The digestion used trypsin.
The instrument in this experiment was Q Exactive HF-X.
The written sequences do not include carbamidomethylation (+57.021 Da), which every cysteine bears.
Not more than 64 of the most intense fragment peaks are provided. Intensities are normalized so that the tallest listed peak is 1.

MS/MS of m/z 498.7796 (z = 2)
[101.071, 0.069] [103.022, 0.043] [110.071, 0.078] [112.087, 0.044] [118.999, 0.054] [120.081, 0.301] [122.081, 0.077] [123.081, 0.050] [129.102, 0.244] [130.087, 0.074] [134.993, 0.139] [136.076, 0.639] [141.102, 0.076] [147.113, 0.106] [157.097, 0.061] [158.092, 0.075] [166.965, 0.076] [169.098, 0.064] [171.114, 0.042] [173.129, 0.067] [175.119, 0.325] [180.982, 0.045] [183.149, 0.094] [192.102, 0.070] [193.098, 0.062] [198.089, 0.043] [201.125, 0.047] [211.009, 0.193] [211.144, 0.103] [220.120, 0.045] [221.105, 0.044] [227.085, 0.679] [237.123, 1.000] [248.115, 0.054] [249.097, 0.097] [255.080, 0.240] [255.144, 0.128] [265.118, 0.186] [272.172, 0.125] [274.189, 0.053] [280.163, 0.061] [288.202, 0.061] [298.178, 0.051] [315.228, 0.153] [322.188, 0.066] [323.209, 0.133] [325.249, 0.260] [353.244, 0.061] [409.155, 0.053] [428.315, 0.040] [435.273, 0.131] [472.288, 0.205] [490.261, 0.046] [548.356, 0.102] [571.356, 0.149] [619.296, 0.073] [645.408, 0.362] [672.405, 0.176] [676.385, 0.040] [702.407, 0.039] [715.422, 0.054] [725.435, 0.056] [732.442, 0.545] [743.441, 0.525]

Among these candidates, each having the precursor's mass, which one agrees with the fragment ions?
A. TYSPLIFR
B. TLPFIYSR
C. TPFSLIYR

Pick A, TYSPLIFR.

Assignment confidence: confident, 99%
Peaks accounted for:
237.12 → a2
136.08 → immonium Y
732.44 → y6
645.41 → y5
175.12 → y1
120.08 → immonium F
265.12 → b2
323.21 → y5²⁺
435.27 → y3
211.14 → internal PL
548.36 → y4
183.15 → internal PL-CO
158.09 → y1-NH3
322.19 → y2
715.42 → y6-NH3
298.18 → internal SPL
112.09 → immonium R-NH3